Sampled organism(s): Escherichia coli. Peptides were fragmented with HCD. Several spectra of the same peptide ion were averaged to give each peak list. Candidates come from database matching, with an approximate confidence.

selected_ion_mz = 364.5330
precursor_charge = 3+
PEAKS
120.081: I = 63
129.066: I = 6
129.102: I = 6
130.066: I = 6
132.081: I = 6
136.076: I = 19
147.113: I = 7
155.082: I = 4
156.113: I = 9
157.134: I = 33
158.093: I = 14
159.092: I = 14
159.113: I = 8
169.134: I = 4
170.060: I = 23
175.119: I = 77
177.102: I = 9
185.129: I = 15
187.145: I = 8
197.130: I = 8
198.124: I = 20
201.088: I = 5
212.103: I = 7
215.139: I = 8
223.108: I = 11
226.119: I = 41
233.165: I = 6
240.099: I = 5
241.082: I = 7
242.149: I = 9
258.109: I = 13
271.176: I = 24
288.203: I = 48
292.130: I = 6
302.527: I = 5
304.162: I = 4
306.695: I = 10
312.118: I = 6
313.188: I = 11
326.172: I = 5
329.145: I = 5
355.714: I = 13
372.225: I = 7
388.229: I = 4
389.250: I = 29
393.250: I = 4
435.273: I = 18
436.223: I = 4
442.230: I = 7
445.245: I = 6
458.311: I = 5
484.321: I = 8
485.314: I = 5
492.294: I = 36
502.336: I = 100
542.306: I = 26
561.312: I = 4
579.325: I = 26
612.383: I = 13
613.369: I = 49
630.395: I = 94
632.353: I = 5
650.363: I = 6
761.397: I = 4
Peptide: ALQEASGFIR
ID confidence: firm
Other possibilities: none found
Modified residues: none
Formula: C48H78N14O15
Cleavages seen: 8 of 9
From protein: 30S ribosome-binding factor (rbfA, P0A7G2)
Ion assignments: 120.081: imm(F); 157.134: a2; 158.093: y1-NH3; 175.119: y1; 185.129: b2; 271.176: y2-NH3; 288.203: y2; 292.130: internal-SGF; 313.188: b3; 329.145: internal-QEA; 435.273: y3; 442.230: b4; 492.294: y4; 561.312: y5-H2O; 579.325: y5; 632.353: y6-H2O; 650.363: y6; 761.397: y7-H2O